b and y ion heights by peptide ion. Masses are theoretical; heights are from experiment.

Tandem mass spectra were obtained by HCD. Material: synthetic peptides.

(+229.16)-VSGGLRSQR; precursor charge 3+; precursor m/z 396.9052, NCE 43
* <175.12, 100> y1+
* <303.18, 13> y2+
* <329.24, 41> b1+
* <387.22, 5> y7++
* <390.21, 70> y3+
* <400.25, 18> b6++
* <416.27, 23> b2+
* <430.74, 24> y8++
* <473.29, 50> b3+
* <507.80, 5> b8++
* <530.31, 98> b4+
* <643.40, 8> b5+

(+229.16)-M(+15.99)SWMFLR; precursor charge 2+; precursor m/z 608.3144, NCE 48
* <175.12, 100> y1+
* <288.20, 9> y2+
* <435.27, 8> y3+
* <464.24, 6> b2+
* <566.31, 8> y4+
* <650.32, 12> b3+
* <752.39, 27> y5+
* <781.36, 4> b4+
* <839.42, 15> y6+

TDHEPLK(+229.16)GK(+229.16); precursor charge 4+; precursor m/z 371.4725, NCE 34
* <188.64, 1> y1++
* <217.15, 2> y2++
* <242.10, 1> b4++
* <290.62, 8> b5++
* <354.14, 10> b3+
* <376.28, 14> y1+
* <395.78, 100> y3++
* <433.30, 41> y2+
* <452.32, 9> y4++
* <483.18, 13> b4+
* <500.85, 16> y5++
* <565.37, 3> y6++
* <580.24, 17> b5+

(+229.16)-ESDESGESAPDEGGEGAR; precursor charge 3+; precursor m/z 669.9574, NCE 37
* <175.12, 27> y1+
* <303.18, 19> y3+
* <444.20, 23> y9++
* <489.24, 9> y5+
* <546.26, 23> y6+
* <561.27, 27> b3+
* <675.31, 41> y7+
* <690.31, 40> b4+
* <777.35, 33> b5+
* <790.33, 36> y8+
* <834.37, 35> b6+
* <887.39, 100> y9+
* <963.41, 30> b7+
* <1050.44, 13> b8+
* <1121.48, 12> b9+

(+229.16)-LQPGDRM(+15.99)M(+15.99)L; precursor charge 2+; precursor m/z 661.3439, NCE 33
* <132.10, 1> y1+
* <279.14, 7> y2+
* <343.25, 65> b1+
* <426.17, 4> y3+
* <448.76, 24> b6++
* <471.31, 100> b2+
* <522.28, 9> b7++
* <568.37, 1> b3+
* <582.27, 19> y4+
* <595.80, 9> b8++
* <625.39, 4> b4+
* <740.41, 38> b5+
* <851.38, 18> y7+
* <896.52, 2> b6+
* <979.43, 8> y8+

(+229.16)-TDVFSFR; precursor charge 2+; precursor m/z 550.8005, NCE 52
* <175.12, 40> y1+
* <322.19, 6> y2+
* <331.22, 8> b1+
* <409.22, 4> y3+
* <446.24, 100> b2+
* <545.31, 20> b3+
* <556.29, 3> y4+
* <655.36, 7> y5+
* <692.38, 4> b4+

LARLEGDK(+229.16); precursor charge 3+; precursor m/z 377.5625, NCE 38
* <341.23, 23> b3+
* <376.28, 83> y1+
* <378.21, 29> b7++
* <454.31, 5> b4+
* <473.78, 13> y6++
* <491.30, 19> y2+
* <509.30, 100> y7++
* <548.32, 34> y3+
* <640.38, 6> b6+
* <677.37, 15> y4+
* <790.45, 15> y5+

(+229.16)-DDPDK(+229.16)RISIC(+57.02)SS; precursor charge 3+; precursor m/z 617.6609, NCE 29
* <193.08, 2> y2+
* <345.20, 7> b1+
* <353.11, 3> y3+
* <460.22, 87> b2+
* <515.28, 2> b5++
* <590.34, 89> y8++
* <672.30, 27> b4+
* <696.38, 100> y10++
* <753.89, 5> y11++

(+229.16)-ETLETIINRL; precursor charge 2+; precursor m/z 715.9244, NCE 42
* <132.10, 15> y1+
* <288.20, 15> y2+
* <359.21, 73> b1+
* <402.25, 15> y3+
* <460.26, 43> b2+
* <515.33, 12> y4+
* <573.34, 33> b3+
* <628.41, 8> y5+
* <650.38, 12> b9++
* <702.39, 72> b4+
* <729.46, 22> y6+
* <803.43, 100> b5+
* <858.50, 20> y7+
* <916.52, 30> b6+
* <1029.60, 10> b7+
* <1072.64, 20> y9+
* <1143.65, 8> b8+